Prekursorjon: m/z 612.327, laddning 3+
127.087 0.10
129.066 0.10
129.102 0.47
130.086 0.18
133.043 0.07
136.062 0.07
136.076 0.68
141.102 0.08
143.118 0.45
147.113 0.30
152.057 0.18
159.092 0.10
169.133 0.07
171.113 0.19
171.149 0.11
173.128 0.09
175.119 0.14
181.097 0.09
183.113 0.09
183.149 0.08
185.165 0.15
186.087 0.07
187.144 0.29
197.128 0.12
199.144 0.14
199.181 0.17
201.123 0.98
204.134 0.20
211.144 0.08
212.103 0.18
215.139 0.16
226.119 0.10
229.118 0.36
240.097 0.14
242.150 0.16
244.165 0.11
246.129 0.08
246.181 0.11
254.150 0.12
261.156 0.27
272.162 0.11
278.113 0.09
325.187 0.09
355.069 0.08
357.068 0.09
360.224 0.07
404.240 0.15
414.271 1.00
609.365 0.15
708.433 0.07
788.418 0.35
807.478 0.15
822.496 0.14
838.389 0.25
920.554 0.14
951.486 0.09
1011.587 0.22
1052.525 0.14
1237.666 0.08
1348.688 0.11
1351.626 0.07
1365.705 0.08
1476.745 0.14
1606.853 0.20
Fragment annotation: 201.123 -> a2+ | 129.102 -> y1-H2O+ | 229.118 -> b2+ | 788.418 -> y7+ | 147.113 -> y1+ | 261.156 -> y2+ | 1606.853 -> y15+ | 130.086 -> y1-NH3+ | 1476.745 -> y14-NH3+ | 1348.688 -> y13-NH3+ | 1365.705 -> y13+ | 360.224 -> y3+
Interpretation: DILQQAAGHLPTETVNK, 90%
Monoisotopic mass: 1833.9585 Da; Explained intensity: 30%; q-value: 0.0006; Species: Mus musculus; Precursor neutral mass: 1833.959 Da; Residues whose order the peaks leave open: D1-I2, L3-Q4, Q5-L10, P11-T14

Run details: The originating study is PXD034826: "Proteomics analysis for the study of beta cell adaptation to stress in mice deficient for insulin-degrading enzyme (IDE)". Sample source (organism): Mus musculus. The proteins underwent trypsin digestion. The instrument used was timsTOF. Peaks come from MaxQuant's processed lists, in which most multiply charged fragments are given as 1+.